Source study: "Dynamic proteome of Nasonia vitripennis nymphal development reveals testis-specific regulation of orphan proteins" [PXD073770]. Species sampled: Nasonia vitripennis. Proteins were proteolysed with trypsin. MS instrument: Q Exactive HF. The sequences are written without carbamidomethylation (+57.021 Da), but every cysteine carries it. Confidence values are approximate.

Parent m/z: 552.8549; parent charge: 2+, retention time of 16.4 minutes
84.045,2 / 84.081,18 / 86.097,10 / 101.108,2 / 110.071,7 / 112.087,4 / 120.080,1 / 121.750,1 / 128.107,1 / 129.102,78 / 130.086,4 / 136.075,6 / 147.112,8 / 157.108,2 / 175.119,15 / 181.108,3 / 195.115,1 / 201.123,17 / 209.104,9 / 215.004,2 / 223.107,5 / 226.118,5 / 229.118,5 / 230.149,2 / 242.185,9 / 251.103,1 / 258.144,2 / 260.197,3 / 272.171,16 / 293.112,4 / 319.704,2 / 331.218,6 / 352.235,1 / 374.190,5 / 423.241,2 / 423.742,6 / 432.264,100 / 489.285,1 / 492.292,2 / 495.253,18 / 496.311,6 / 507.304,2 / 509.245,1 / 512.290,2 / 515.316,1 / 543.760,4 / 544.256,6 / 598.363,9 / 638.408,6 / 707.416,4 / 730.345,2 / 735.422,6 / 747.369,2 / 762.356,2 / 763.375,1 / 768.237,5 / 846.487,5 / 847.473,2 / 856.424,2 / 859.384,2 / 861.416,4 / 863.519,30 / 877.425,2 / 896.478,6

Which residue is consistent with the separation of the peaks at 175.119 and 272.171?
The residue mass of proline (P) is 97.053, which matches the gap of 97.052.

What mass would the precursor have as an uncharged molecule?
A neutral mass of 1103.695 Da follows from (m/z − 1.00728) × 2.

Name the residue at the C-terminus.
Arginine, written R.

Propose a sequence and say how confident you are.
1. LKPGAPIRPR [high]

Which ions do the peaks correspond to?
432.264 y8 2+
863.519 y8
84.081 immonium K-NH3
272.171 y2
175.119 y1
86.097 immonium L/I
242.185 b2
638.408 y5
496.311 y9 2+
226.118 internal-PGA
846.487 y8-NH3
112.087 immonium R-NH3
157.108 y1-H2O
101.108 immonium K
319.704 y5 2+

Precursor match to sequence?
That is an error of +2.3 ppm, since the calculated m/z is 552.8536.

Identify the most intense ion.
Peak m/z 432.264 -> y8 2+: the last 8 residues (PGAPIRPR), charge 2+.